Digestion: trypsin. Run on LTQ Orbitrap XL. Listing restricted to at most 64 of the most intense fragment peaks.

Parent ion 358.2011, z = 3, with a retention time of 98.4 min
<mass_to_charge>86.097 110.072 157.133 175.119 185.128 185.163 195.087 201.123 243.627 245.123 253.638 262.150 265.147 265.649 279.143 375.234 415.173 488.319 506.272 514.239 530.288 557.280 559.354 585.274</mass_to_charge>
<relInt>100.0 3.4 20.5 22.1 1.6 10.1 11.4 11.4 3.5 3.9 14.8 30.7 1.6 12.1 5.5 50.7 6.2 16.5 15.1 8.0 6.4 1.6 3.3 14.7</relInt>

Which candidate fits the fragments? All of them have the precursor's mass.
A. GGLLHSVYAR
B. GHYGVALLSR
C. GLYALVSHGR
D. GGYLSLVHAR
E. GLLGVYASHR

B
b and y ions matched to peaks: 1 for A, 9 for B, 1 for C, 1 for D and 1 for E.

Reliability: almost certain, 99%
Ions assigned: 175.119 = y(1) | 262.150 = y(2) | 375.234 = y(3) | 488.319 = y(4) | 559.354 = y(5) | 195.087 = b(2) | 415.173 = b(4) | 514.239 = b(5) | 585.274 = b(6) | 245.123 = y(2)-NH3 | 557.280 = a(6) | 157.133 = int(AL-CO) | 185.128 = int(AL) | 201.123 = int(LS) | 86.097 = imm. L/I | 110.072 = imm. H